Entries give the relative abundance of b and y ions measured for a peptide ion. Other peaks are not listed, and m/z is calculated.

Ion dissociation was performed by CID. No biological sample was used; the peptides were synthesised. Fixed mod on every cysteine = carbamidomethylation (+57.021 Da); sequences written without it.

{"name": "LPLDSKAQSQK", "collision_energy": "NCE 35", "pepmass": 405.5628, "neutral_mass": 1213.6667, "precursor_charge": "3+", "ms2": [[551.2986, 100, "y10++"], [502.7722, 57, "y9++"], [388.7167, 51, "y7++"], [439.2551, 14, "b4"], [446.2302, 13, "y8++"], [211.1441, 10, "b2"], [362.2034, 4, "y3"], [561.2991, 3, "y5"], [324.2282, 2, "b3"], [281.1532, 2, "y5++"], [654.3821, 1, "b6"], [363.2133, 1, "b7++"], [526.2871, 1, "b5"], [490.2620, 1, "y4"], [891.4531, 1, "y8"], [147.1128, 1, "y1"], [776.4261, 1, "y7"], [534.7878, 1, "b10++"], [345.2007, 1, "y6++"], [275.1714, 1, "y2"], [245.6346, 1, "y4++"], [725.4192, 1, "b7"], [427.2425, 1, "b8++"], [689.3940, 1, "y6"], [138.0893, 1, "y2++"], [1004.5371, 1, "y9"], [470.7585, 1, "b9++"]]}

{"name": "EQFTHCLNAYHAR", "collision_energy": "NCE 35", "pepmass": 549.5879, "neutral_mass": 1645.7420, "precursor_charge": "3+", "ms2": [[695.3277, 100, "y11++"], [621.7935, 43, "y10++"], [383.2150, 41, "y3"], [502.7402, 39, "y8++"], [571.2697, 35, "y9++"], [617.3154, 31, "y5"], [731.3583, 27, "y6"], [546.2783, 15, "y4"], [246.1561, 12, "y2"], [273.6428, 12, "y4++"], [366.1828, 11, "y6++"], [309.1613, 10, "y5++"], [422.7249, 6, "y7++"], [192.1111, 5, "y3++"], [701.3038, 4, "b11++"], [458.7027, 4, "b7++"], [515.7242, 4, "b8++"], [175.1190, 3, "y1"], [258.1085, 3, "b2"], [844.4424, 3, "y7"], [759.3569, 3, "y12++"], [1004.4731, 2, "y8"], [736.8224, 2, "b12++"], [632.7744, 2, "b10++"], [405.1768, 2, "b3"], [916.3982, 1, "b7"], [1101.4781, 1, "b9"], [643.2834, 1, "b5"], [803.3141, 1, "b6"], [1030.4410, 1, "b8"], [506.2245, 1, "b4"], [402.1607, 1, "b6++"], [1264.5415, 1, "b10"], [322.1454, 1, "b5++"], [1141.5320, 1, "y9"]]}

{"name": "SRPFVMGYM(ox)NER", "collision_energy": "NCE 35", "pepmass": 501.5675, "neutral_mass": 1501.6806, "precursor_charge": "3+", "ms2": [[587.3300, 100, "b5"], [785.3246, 92, "y6"], [393.1660, 74, "y6++"], [458.6862, 68, "y7++"], [469.7313, 66, "b8++"], [565.2399, 61, "y4"], [718.3705, 58, "b6"], [359.6889, 58, "b6++"], [543.2490, 56, "b9++"], [388.1996, 48, "b7++"], [728.3032, 38, "y5"], [364.6552, 38, "y5++"], [418.2045, 38, "y3"], [630.2810, 23, "y10++"], [775.3920, 21, "b7"], [488.2616, 16, "b4"], [916.3652, 14, "y7"], [294.1686, 14, "b5++"], [664.7917, 10, "b11++"], [600.2704, 8, "b10++"], [175.1190, 8, "y1"], [244.1404, 7, "b2"], [283.1236, 6, "y4++"], [304.1616, 6, "y2"], [341.1932, 5, "b3"], [938.4553, 4, "b8"], [171.1002, 1, "b3++"], [708.3315, 1, "y11++"], [209.6059, 1, "y3++"], [1085.4907, 1, "b9"], [1015.4336, 1, "y8"]]}

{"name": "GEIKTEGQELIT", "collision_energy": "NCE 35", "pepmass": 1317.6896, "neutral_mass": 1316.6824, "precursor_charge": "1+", "ms2": [[1198.6313, 100, "b11"], [1085.5474, 28, "b10"], [1131.6256, 15, "y10"], [972.4633, 11, "b9"], [658.3406, 7, "b6"], [843.4207, 6, "b8"], [1018.5415, 5, "y9"], [529.2980, 3, "b5"], [715.3621, 2, "b7"], [890.4465, 1, "y8"], [428.2504, 1, "b4"], [789.3989, 1, "y7"], [660.3563, 1, "y6"], [1260.6682, 1, "y11"], [603.3348, 1, "y5"], [475.2762, 1, "y4"]]}

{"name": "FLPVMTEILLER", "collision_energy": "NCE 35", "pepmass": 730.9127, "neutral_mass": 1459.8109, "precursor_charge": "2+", "ms2": [[600.8365, 100, "y10++"], [1200.6656, 17, "y10"], [417.2456, 7, "y3"], [1044.5798, 6, "b9"], [1004.5445, 5, "y8"], [873.5040, 5, "y7"], [530.3297, 4, "y4"], [643.4138, 3, "y5"], [588.3214, 3, "b5"], [931.4957, 3, "b8"], [1157.6639, 2, "b10"], [772.4564, 2, "y6"], [261.1598, 2, "b2"], [304.1616, 2, "y2"], [689.3691, 2, "b6"], [818.4117, 1, "b7"], [1286.7064, 1, "b11"], [1103.6129, 1, "y9"], [457.2809, 1, "b4"], [657.3785, 1, "y11++"], [358.2125, 1, "b3"], [502.7759, 1, "y8++"], [1313.7498, 1, "y11"]]}

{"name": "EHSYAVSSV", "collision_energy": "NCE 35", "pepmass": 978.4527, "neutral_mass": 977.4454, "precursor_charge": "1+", "ms2": [[687.3097, 100, "b6"], [774.3417, 32, "b7"], [861.3737, 30, "b8"], [588.2413, 28, "b5"], [712.3512, 6, "y7"], [625.3192, 5, "y6"], [517.2042, 5, "b4"], [849.4101, 3, "y8"], [354.1408, 2, "b3"], [391.2187, 2, "y4"], [462.2558, 2, "y5"], [292.1503, 1, "y3"]]}

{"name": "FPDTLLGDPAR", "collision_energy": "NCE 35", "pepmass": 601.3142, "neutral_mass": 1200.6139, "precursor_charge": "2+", "ms2": [[343.2088, 100, "y3"], [859.4196, 72, "b8"], [515.2573, 69, "y5"], [628.3413, 60, "y6"], [527.7800, 41, "y10++"], [687.3712, 28, "b6"], [574.2871, 23, "b5"], [957.5000, 21, "y9"], [741.4254, 19, "y7"], [842.4730, 15, "y8"], [458.2358, 9, "y4"], [360.1554, 8, "b3"], [461.2031, 7, "b4"], [744.3926, 4, "b7"], [175.1190, 3, "y1"], [1054.5527, 3, "y10"], [245.1284, 3, "b2"], [1027.5095, 2, "b10"], [371.2163, 1, "y7++"], [246.1561, 1, "y2"], [479.2536, 1, "y9++"], [258.1323, 1, "y5++"], [956.4724, 1, "b9"]]}

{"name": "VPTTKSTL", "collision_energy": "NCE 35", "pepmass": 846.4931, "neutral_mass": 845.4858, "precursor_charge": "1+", "ms2": [[527.3188, 100, "b5"], [715.3985, 52, "b7"], [614.3508, 45, "b6"], [549.3243, 30, "y5"], [747.4247, 22, "y7"], [399.2238, 18, "b4"], [448.2766, 15, "y4"], [650.3719, 13, "y6"], [298.1761, 5, "b3"], [320.1816, 1, "y3"]]}

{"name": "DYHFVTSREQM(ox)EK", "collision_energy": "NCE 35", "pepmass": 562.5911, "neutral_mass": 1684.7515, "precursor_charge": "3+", "ms2": [[635.8085, 100, "y10++"], [704.3379, 88, "y11++"], [551.2494, 50, "y4"], [416.1565, 31, "b3"], [512.7401, 25, "y8++"], [705.8090, 24, "b11++"], [632.2913, 6, "b10++"], [662.2933, 5, "b5"], [279.0975, 4, "b2"], [462.2162, 4, "y7++"], [503.7407, 4, "b8++"], [418.7002, 3, "y6++"], [763.3409, 2, "b6"], [680.2920, 2, "y5"], [276.1283, 2, "y4++"], [276.1554, 2, "y2"], [1024.4728, 1, "y8"], [785.8696, 1, "y12++"], [423.1908, 1, "y3"], [850.3730, 1, "b7"], [568.2620, 1, "b9++"], [1135.5167, 1, "b9"], [1006.4741, 1, "b8"], [1123.5413, 1, "y9"], [340.6496, 1, "y5++"], [1263.5753, 1, "b10"], [923.4251, 1, "y7"], [212.0990, 1, "y3++"], [1270.6096, 1, "y10"], [382.1741, 1, "b6++"], [425.6901, 1, "b7++"], [836.3931, 1, "y6"]]}

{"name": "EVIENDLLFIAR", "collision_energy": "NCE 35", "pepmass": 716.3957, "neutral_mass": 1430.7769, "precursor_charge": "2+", "ms2": [[506.3085, 100, "y4"], [602.3402, 43, "y10++"], [619.3926, 38, "y5"], [1090.5891, 37, "y9"], [961.5466, 36, "y8"], [359.2401, 35, "y3"], [246.1561, 24, "y2"], [847.5036, 17, "y7"], [1203.6732, 16, "y10"], [732.4767, 15, "y6"], [926.4829, 13, "b8"], [1073.5514, 12, "b9"], [1186.6354, 9, "b10"], [585.2878, 7, "b5"], [813.3989, 6, "b7"], [342.2024, 6, "b3"], [229.1183, 6, "b2"], [700.3148, 5, "b6"], [545.7982, 5, "y9++"], [471.2449, 4, "b4"], [1257.6725, 4, "b11"], [651.8745, 1, "y11++"], [481.2769, 1, "y8++"]]}

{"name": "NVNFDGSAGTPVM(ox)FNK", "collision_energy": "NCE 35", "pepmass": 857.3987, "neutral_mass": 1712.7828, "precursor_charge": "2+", "ms2": [[751.3807, 100, "y6"], [909.4499, 46, "y8"], [963.4166, 23, "b10"], [1124.5405, 22, "y11"], [980.4870, 21, "y9"], [1239.5674, 18, "y12"], [555.2595, 16, "y4"], [805.3475, 13, "b8"], [734.3104, 11, "b7"], [1386.6359, 7, "y13"], [1067.5190, 6, "y10"], [590.2569, 6, "b5"], [475.2299, 6, "b4"], [1500.6787, 5, "y14"], [1159.5378, 5, "b12"], [408.2242, 5, "y3"], [328.1616, 3, "b3"], [1306.5732, 2, "b13"], [1567.6846, 2, "b15"], [1453.6416, 2, "b14"], [647.2784, 2, "b6"], [261.1557, 1, "y2"], [654.3279, 1, "y5"], [800.3772, 1, "y15++"], [693.8215, 1, "y13++"], [1060.4694, 1, "b11"], [620.2874, 1, "y12++"], [862.3690, 1, "b9"], [455.2286, 1, "y8++"], [490.7471, 1, "y9++"], [534.2631, 1, "y10++"], [852.4284, 1, "y7"]]}